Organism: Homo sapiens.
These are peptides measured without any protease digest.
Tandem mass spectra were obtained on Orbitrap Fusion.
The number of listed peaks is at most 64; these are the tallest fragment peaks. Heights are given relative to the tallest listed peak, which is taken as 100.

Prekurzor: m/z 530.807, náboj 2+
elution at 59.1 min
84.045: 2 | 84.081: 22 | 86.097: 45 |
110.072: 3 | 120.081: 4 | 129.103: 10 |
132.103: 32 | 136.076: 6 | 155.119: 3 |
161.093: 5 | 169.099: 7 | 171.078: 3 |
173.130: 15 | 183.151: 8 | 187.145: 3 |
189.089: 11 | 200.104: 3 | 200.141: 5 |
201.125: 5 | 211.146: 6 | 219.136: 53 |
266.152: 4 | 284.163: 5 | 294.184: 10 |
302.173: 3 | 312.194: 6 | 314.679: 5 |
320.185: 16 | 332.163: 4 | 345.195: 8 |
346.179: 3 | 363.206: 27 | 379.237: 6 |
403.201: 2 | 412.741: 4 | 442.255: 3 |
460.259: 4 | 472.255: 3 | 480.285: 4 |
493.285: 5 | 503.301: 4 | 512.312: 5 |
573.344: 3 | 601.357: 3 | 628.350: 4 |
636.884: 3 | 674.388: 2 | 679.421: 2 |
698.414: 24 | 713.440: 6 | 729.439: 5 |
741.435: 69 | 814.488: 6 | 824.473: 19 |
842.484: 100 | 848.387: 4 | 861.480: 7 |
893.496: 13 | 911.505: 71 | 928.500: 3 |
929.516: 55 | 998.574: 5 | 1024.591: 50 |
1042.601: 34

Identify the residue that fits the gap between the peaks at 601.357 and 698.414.
The spacing comes out at 97.057. That corresponds to proline (P), residue mass 97.053.

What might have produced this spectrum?
1) KAYPAPLTSI | 99%

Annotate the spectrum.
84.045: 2 ? | 84.081: 22 imm. K-NH3 | 86.097: 45 imm. L/I |
110.072: 3 ? | 120.081: 4 ? | 129.103: 10 ? |
132.103: 32 y1 | 136.076: 6 imm. Y | 155.119: 3 ? |
161.093: 5 internal TS-CO | 169.099: 7 internal PA | 171.078: 3 internal TS-H2O |
173.130: 15 ? | 183.151: 8 internal PL-CO | 187.145: 3 ? |
189.089: 11 internal TS | 200.104: 3 ? | 200.141: 5 b2 |
201.125: 5 y2-H2O | 211.146: 6 internal PL | 219.136: 53 y2 |
266.152: 4 b5++ | 284.163: 5 ? | 294.184: 10 internal PLT-H2O |
302.173: 3 y3-H2O | 312.194: 6 internal PLT | 314.679: 5 b6++ |
320.185: 16 y3 | 332.163: 4 internal AYP | 345.195: 8 b3-H2O |
346.179: 3 b3-NH3 | 363.206: 27 b3 | 379.237: 6 internal PAPL |
403.201: 2 internal AYPA | 412.741: 4 b8-H2O++ | 442.255: 3 ? |
460.259: 4 b4 | 472.255: 3 ? | 480.285: 4 internal PAPLT |
493.285: 5 ? | 503.301: 4 ? | 512.312: 5 y5-H2O |
573.344: 3 ? | 601.357: 3 y6 | 628.350: 4 b6 |
636.884: 3 ? | 674.388: 2 ? | 679.421: 2 ? |
698.414: 24 y7 | 713.440: 6 a7 | 729.439: 5 ? |
741.435: 69 b7 | 814.488: 6 a8 | 824.473: 19 b8-H2O |
842.484: 100 b8 | 848.387: 4 ? | 861.480: 7 y8 |
893.496: 13 ? | 911.505: 71 b9-H2O | 928.500: 3 ? |
929.516: 55 b9 | 998.574: 5 ? | 1024.591: 50 ? |
1042.601: 34 ?

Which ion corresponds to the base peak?
m/z 842.484, ion b8, the first 8 residues (KAYPAPLT), charge 1+.